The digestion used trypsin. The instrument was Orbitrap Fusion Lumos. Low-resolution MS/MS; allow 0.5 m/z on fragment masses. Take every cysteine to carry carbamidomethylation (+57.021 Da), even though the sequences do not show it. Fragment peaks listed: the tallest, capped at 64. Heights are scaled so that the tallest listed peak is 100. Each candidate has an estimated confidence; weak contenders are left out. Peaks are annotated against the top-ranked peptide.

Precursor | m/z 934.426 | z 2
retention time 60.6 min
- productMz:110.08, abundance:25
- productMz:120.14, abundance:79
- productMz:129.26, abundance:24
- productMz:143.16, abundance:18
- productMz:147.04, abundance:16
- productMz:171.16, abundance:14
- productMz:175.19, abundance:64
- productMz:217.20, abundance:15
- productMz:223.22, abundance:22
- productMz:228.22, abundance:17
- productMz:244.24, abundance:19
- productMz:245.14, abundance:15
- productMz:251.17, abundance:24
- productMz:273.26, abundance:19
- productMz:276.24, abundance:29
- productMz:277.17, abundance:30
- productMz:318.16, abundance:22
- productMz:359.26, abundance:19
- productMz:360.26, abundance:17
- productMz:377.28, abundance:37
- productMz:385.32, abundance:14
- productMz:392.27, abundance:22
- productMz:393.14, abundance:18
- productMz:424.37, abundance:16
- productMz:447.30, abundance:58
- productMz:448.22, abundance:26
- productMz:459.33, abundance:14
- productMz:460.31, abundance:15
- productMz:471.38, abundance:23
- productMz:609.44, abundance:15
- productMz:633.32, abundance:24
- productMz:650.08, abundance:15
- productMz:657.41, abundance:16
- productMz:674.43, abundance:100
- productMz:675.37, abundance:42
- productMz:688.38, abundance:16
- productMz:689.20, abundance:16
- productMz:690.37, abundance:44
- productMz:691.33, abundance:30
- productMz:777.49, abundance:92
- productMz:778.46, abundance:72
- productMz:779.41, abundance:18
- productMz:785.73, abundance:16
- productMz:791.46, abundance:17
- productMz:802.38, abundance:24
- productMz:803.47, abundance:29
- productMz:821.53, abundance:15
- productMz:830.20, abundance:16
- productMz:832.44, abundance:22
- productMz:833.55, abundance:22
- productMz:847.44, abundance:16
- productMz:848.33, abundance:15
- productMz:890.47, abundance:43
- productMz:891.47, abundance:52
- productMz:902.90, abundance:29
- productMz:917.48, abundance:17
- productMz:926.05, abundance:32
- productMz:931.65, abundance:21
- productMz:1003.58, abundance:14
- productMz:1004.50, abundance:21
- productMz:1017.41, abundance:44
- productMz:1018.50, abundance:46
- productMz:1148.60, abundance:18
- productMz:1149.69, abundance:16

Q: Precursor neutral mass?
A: Take the m/z, subtract 1.00728, multiply what remains by 2, and you get 1866.837 Da.

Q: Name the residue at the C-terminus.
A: Arginine [R].

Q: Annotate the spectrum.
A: 175.19 y(1), 377.28 y(3), 674.43 y(6), 802.38 y(7), 1017.41 y(9), 1148.60 y(10), 171.16 b(2), 318.16 b(3), 447.30 b(4), 359.26 y(3)-H2O, 459.33 y(4)-NH3, 657.41 y(6)-NH3, 143.16 a(2), 120.14 imm. F, 675.37 y(6) 13C, 1149.69 y(10) 13C

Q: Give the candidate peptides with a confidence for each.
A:
1) GLFEDSAMSQQPTVSDR (prob. 99%)

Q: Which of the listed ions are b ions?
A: b2, b3 and b4.

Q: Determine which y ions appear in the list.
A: y1, y3, y6, y7, y9 and y10.